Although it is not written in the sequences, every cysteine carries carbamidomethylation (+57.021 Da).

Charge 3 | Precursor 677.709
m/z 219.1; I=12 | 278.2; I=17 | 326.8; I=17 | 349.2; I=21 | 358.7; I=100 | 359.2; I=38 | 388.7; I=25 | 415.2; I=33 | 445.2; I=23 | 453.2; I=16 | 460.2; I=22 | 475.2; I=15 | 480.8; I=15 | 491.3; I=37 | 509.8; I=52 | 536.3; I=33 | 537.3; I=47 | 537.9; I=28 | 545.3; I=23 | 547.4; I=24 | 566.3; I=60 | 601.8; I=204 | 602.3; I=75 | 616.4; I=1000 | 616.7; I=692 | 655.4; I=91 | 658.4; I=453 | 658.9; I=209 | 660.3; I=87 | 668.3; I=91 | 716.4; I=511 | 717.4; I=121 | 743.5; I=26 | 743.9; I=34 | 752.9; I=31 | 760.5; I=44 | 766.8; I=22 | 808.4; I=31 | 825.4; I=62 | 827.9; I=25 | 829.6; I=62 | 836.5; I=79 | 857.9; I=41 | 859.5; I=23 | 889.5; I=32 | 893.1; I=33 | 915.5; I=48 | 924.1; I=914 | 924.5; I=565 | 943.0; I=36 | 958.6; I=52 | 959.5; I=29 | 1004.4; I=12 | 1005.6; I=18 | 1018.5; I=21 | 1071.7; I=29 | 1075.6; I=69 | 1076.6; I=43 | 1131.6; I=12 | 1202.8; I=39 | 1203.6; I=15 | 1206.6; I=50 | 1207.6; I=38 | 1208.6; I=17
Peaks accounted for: 491.3 y5, 716.4 y7 +PQ, 358.7 y7++, 829.6 y8 +I, 958.6 y9 +E, 1071.7 y10 +I, 536.3 y10++, 760.5 y14++, 924.1 y17++ +PDD, 616.4 y17+++, 537.3 b10++, 1202.8 b11 +E, 601.8 b11++, 658.4 b12++ +I, 943.0 b18++, 717.4 y7 13C, 959.5 y9 13C, 1203.6 b11 13C
Leading candidate: ALPDDIHVVIEIPQGSSIK - good, 90%
Mods: none | Molecular formula: C91H151N23O29 | Calculated monoisotopic mass: 2030.1048 Da | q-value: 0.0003 | From protein: Inorganic pyrophosphatase (ppa, A0A1E7YYR4) | Organism: Acidithiobacillus caldus | Neutral mass: 2030.105 Da

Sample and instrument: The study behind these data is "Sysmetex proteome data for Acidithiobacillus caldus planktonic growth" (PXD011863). The sample material stems from Acidithiobacillus caldus. Part of a biomining project studying planktonic and mineral-attached (biofilm) cells of acidophilic bacteria during chalcopyrite bioleaching, alone or in combinations and inoculation orders. This dataset holds proteomes of planktonic Acidithiobacillus caldus cells. Conditions of this sample: material: planktonic cells. enzyme=trypsin. MS/MS acquired on LTQ Orbitrap Elite. MS2 resolution: low (0.5 m/z tolerance).